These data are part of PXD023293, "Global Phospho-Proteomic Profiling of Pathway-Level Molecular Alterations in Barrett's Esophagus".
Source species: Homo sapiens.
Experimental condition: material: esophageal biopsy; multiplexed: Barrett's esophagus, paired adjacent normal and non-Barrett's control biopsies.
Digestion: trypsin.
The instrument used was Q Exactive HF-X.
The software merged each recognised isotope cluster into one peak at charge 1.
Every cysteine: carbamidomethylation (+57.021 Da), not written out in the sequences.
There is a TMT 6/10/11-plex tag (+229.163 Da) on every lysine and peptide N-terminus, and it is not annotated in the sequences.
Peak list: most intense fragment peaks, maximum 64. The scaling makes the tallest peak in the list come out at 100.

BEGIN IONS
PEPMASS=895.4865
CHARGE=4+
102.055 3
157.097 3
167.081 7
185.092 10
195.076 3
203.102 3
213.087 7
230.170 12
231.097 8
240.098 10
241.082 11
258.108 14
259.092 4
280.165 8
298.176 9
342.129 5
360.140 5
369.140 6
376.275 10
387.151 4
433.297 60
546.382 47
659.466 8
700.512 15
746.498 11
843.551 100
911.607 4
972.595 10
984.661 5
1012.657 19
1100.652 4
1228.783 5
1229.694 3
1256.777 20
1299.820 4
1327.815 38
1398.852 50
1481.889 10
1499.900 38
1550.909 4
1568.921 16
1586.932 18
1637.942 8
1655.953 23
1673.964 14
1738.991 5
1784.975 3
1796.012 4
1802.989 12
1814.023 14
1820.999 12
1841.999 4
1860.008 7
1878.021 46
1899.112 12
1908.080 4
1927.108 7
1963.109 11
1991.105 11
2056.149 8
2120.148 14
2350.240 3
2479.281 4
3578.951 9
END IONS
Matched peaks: 376.28 y1 +K, 433.30 y2 +G, 546.38 y3 +I, 659.47 y4 +I, 746.50 y5 +S, 843.55 y6 +P, 972.60 y7 +E, 1100.65 y8 +Q, 1229.69 y9 +E, 700.51 b2 +LK, 911.61 b4 +PN, 1012.66 b5 +T, 1256.78 b7 +PF, 1327.82 b8 +A, 1398.85 b9 +A, 1499.90 b10 +T, 1586.93 b11 +S, 1673.96 b12 +S, 1821.00 b13 +M(+15.99), 1878.02 b14 +G, 1991.11 b15 +L, 2120.15 b16 +E, 2350.24 b18 +TE, 2479.28 b19 +E, 1481.89 b10-18, 1568.92 b11-18, 1655.95 b12-18, 1802.99 b13-18, 1814.02 b14-64, 1860.01 b14-18, 1927.11 b15-64, 2056.15 b16-64, 984.66 a5, 1228.78 a7, 1299.82 a8, 1963.11 a15, 157.10 internal PS-28, 167.08 internal PS-18, 185.09 internal PS, 203.10 internal ET-28, 213.09 internal ET-18, 231.10 internal ET, 240.10 internal EQ-18, 241.08 internal EE-18, 258.11 internal EQ, 259.09 internal EE, 280.17 internal PSI-18, 298.18 internal PSI, 342.13 internal ETE-18, 360.14 internal ETE, 369.14 internal EEQ-18, 387.15 internal EEQ, 102.06 immonium E, 230.17 intact tag
ID: LKPNTPFAATSSM(+15.99)GLETEEQEPSIIGK
Match probability: 99%
PTMs: oxidation on M13
Formula: C149[13C]12H263N34[15N]3O51S
Calculated mass: 3577.9158 Da
Error: +0.3 ppm
Bond coverage: 22 of 26
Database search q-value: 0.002
Protein's organism: Homo sapiens
Residues the ladder does not order: L1-K2, P3-N4, P6-F7, T17-E18